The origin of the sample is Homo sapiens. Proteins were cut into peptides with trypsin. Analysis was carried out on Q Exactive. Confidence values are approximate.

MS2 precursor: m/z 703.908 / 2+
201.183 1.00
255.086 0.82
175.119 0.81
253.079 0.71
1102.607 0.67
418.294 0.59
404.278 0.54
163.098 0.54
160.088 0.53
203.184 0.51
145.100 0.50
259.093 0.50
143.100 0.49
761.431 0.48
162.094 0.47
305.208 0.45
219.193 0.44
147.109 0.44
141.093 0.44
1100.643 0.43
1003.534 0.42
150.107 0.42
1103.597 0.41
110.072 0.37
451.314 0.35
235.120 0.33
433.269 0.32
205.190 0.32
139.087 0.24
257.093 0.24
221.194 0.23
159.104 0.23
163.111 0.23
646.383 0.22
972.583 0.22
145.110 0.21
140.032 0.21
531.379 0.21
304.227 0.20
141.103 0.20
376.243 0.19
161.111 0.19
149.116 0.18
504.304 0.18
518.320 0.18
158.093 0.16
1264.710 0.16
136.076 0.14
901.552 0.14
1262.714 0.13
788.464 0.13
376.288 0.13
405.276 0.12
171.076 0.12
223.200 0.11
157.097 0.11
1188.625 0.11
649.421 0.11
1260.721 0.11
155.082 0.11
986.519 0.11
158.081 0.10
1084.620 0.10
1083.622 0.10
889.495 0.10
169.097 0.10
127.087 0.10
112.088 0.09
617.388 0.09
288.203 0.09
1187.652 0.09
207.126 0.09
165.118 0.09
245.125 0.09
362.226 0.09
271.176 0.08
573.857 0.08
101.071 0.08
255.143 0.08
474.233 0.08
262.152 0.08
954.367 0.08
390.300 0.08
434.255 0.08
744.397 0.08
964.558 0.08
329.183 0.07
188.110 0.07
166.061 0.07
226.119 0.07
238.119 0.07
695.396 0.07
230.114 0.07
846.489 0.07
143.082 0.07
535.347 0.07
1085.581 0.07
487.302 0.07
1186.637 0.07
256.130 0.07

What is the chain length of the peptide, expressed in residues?
A total of 10 residues.

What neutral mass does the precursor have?
Multiplying (m/z − 1.00728) by 2 gives a neutral mass of 1405.801 Da.

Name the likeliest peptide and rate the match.
(+304.21)-VNQPASFAIR
Confidence: near certain

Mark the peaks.
mz,ion
175.12,y1 +R
288.20,y2 +I
761.43,y7
889.50,y8 +Q
1003.53,y9 +N
404.28,b1 +(+304.21)-V
518.32,b2 +N
646.38,b3 +Q
158.09,y1-NH3
271.18,y2-NH3
744.40,y7-NH3
376.29,a1
695.40,precursor-NH3 2+
101.07,Imm-Q
112.09,Imm-R-NH3

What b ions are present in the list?
b1, b2 and b3.